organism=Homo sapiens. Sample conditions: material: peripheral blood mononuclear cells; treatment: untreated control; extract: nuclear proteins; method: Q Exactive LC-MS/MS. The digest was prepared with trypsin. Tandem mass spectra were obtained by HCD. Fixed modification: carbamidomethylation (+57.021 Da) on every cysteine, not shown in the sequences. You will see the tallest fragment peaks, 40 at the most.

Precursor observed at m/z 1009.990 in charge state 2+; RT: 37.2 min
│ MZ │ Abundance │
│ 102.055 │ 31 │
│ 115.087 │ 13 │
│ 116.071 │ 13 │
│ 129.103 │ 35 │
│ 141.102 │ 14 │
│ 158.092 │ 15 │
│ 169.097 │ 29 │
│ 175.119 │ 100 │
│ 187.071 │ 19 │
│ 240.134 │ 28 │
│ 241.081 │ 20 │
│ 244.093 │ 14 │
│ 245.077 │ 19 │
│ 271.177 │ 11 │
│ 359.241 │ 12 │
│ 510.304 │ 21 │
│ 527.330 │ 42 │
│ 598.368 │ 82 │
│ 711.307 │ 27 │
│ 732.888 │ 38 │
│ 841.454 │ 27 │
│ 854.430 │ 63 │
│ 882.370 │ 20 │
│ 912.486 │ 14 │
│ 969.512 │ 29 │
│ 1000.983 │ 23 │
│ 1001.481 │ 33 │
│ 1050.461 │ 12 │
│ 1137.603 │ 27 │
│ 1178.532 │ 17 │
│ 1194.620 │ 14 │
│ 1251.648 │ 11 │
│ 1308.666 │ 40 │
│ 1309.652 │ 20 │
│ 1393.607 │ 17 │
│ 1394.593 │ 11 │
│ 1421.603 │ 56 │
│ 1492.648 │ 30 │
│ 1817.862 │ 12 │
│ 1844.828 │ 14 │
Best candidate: [-17.0265]-QAEGGERGGGPAGAGGEAPAALR - confident
Mods: cyclisation to pyroglutamate on the N-terminus; Formula: C82H131N29O31; Calculated mass: 2017.9566 Da; Share of listed intensity explained: 84%; Cleavages seen: 13 of 22; Protein's organism: Homo sapiens; Order taken from the database: Q1-E3, G4-E6, P11-A12, G15-E17, P19-A20, A21-L22
Marked peaks: y1 = 175.119, y3 = 359.241, y5 = 527.330, y6 = 598.368, y9 = 841.454, y10 = 912.486, y11 = 969.512, y13 = 1137.603, y14 = 1194.620, y15 = 1251.648, y16 = 1308.666, y17(2+) = 732.888, y20(2+) = 854.430, b7 = 711.307, b10 = 882.370, b12 = 1050.461, b17 = 1421.603, b18 = 1492.648, y1-NH3 = 158.092, y2-NH3 = 271.177, y5-NH3 = 510.304, a17 = 1393.607, p-H2O(2+) = 1000.983, p-NH3(2+) = 1001.481, internal PA-CO = 141.102, internal PA = 169.097, internal EG = 187.071, internal APA = 240.134, internal EGG = 244.093, imm(E) = 102.055